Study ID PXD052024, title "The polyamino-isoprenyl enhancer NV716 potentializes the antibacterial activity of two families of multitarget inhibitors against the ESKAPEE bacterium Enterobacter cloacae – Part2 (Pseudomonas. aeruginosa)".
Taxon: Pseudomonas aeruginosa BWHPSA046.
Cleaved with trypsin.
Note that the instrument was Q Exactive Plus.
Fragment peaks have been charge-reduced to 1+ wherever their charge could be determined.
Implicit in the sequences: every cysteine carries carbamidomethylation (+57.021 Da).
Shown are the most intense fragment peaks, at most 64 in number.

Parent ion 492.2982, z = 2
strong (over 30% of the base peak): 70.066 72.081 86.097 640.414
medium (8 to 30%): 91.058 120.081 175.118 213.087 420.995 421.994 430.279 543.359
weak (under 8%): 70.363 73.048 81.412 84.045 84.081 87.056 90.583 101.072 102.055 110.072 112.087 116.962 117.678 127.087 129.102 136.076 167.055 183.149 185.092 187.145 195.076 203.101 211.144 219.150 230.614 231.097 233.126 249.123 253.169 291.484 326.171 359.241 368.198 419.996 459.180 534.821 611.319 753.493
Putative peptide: ETLPLAALR
Confidence: almost certain
Elemental formula: C44H78N12O13 | Calculated mass: 982.5811 Da | Error: +0.7 ppm | Precursor neutral mass: 982.582 Da
Fragment ions:
imm. P: 70.07
imm. E-H2O: 84.05
imm. L/I: 86.10
a1: 102.06
imm. R-NH3: 112.09
y1: 175.12
int. LP-CO: 183.15
a2: 203.10
int. LP: 211.14
b2-H2O: 213.09
b2: 231.10
b3-H2O: 326.17
y3: 359.24
y4: 430.28
y5: 543.36
y6: 640.41
y7: 753.49